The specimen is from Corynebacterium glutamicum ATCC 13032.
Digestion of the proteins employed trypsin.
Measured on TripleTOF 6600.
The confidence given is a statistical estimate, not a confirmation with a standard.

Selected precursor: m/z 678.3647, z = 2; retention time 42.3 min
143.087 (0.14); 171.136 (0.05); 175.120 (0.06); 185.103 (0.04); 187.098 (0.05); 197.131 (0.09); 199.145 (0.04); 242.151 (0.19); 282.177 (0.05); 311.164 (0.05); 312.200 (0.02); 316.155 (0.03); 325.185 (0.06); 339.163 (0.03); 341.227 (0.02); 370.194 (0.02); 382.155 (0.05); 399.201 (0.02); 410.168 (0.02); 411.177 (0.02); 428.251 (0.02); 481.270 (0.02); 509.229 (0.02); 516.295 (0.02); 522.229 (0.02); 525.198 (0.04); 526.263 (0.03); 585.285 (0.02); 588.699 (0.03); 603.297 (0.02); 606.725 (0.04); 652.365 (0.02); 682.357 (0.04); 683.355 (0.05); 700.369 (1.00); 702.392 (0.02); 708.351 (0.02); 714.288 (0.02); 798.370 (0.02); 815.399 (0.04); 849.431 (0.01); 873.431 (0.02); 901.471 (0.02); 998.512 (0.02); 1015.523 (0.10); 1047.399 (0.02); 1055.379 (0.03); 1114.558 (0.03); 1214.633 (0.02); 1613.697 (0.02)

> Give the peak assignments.
y_1 175.120; y_5 516.295; y_7 700.369; y_8 815.399; y_10 1015.523; b_3 242.151; b_5 428.251; y_7-H2O 682.357; y_7-NH3 683.355; y_8-NH3 798.370; y_8-H2O 2+ 399.201; internal-VV 199.145; internal-PSNGAV 526.263

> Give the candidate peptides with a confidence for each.
1. AAVVSIDPSNGAVR (confidence 99%)

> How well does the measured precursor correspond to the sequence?
Since the calculated m/z is 678.3675, the error works out to -4.2 ppm.

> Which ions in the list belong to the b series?
b3 and b5.